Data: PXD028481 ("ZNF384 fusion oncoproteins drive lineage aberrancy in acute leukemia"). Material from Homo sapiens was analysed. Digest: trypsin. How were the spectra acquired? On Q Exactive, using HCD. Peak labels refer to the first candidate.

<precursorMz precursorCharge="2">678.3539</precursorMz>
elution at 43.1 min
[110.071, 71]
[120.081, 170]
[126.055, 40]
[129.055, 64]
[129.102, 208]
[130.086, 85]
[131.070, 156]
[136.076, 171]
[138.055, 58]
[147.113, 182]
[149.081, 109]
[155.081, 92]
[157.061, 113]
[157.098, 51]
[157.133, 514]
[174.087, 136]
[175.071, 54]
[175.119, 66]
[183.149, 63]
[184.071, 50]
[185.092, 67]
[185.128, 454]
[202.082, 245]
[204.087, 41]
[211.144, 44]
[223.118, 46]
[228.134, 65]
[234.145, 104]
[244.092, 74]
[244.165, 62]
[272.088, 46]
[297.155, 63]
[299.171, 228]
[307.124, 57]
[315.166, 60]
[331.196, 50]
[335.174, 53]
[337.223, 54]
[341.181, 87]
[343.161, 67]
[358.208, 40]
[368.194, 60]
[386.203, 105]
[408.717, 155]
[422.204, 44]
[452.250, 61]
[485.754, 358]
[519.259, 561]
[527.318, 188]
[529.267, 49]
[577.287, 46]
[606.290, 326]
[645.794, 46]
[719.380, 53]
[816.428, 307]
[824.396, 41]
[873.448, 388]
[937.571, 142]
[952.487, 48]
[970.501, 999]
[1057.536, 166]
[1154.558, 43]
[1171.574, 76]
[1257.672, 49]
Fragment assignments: 970.501 y(10), 519.259 y(5), 157.133 a(2), 185.128 b(2), 873.448 y(9), 485.754 y(10) 2+, 606.290 y(6), 816.428 y(8), 202.082 int. NS, 299.171 b(3), 129.102 y(1)-H2O, 147.113 y(1), 1057.536 y(11), 408.717 y(8) 2+, 174.087 int. NS-CO, 386.203 b(4), 155.081 int. PG, 130.086 y(1)-NH3, 1171.574 y(12), 185.092 int. SP, 228.134 int. LN, 297.155 int. LNS-H2O, 183.149 int. PL-CO, 452.250 int. PGPLS, 315.166 int. LNS, 368.194 b(4)-H2O, 335.174 y(3), 719.380 y(7), 157.098 int. SP-CO, 184.071 int. NS-H2O, 529.267 y(11) 2+, 952.487 y(10)-H2O, 577.287 y(12)-H2O 2+, 211.144 int. PL, 422.204 y(4), 1154.558 y(12)-NH3, 358.208 a(4)
Call: ALNSPGPLSPSGMK, 0.99
Modified residues: none
Molecular formula: C58H98N16O19S
Calculated mass: 1354.6915 Da
Protein match: Transcription factor E2-alpha (TCF3, P15923)
Protein positions: 131-144
Observed mass: 1354.693 Da
Specificity: one end was not made by the enzyme
Stretches of unproven order: A1-L2, G12-M13